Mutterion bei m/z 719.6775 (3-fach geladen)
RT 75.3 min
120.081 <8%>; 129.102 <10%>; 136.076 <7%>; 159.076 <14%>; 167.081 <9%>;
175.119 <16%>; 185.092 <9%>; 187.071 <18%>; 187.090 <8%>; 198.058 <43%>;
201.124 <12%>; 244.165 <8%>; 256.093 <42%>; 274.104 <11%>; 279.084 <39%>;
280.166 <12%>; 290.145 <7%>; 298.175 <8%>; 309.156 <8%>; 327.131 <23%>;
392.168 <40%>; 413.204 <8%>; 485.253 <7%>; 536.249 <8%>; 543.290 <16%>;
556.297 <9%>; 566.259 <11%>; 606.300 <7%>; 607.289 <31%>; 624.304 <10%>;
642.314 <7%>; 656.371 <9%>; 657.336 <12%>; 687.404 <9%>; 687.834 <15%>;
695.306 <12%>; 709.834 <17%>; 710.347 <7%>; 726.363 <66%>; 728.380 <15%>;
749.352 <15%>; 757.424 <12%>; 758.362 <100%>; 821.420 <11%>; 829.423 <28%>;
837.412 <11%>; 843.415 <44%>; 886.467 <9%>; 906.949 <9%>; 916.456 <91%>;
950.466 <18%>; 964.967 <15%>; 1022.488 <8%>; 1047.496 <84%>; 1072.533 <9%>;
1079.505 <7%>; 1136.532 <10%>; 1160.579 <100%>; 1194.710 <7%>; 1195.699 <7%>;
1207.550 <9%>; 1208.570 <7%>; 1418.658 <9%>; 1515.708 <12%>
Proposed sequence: DASAPSLPPNAGEETLAM(+15.99)VDR 0.99
Monoisotopic mass: 2156.0056 Da
Mass error: +2.4 ppm
Explained intensity: 45%
Cleavages seen: 14 of 20
Source protein: Succinate dehydrogenase [ubiquinone] flavoprotein subunit, mitochondrial (TGME49_215590, A0A125YI83)
Measured neutral mass: 2156.011 Da
Order not fixed by the main ion series: D1-A2, P5-L7, P9-N10, T15-L16, M18-V19
Peak annotations:
- a2, 159.076
- y1, 175.119
- b2, 187.071
- b3-H2O, 256.093
- b3, 274.104
- int(PSL-H2O), 280.166
- y2, 290.145
- int(PSL), 298.175
- int(PPN), 309.156
- b4-H2O, 327.131
- y4, 536.249
- y5-CH4SO, 543.290
- int(PPNAGE), 566.259
- y5, 607.289
- b7-H2O, 624.304
- b7, 642.314
- y6-CH4SO, 656.371
- y13(2+), 709.834
- y14-CH4SO(2+), 726.363
- y14-H2O(2+), 749.352
- y7-CH4SO, 757.424
- y14(2+), 758.362
- y7, 821.420
- y8-CH4SO, 886.467
- y17(2+), 906.949
- b10, 950.466
- y10-CH4SO, 1072.533
- y9, 1079.505
- y10, 1136.532
- b13, 1207.550
- y13, 1418.658
- y14, 1515.708

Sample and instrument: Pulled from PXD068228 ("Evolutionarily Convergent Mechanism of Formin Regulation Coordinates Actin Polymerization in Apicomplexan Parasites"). Biological source: Toxoplasma gondii ME49. Conditions of this sample: strain: ME49; extract: in-gel tryptic digest. Enzyme used for proteolysis: trypsin. Instrument of acquisition: Orbitrap Eclipse.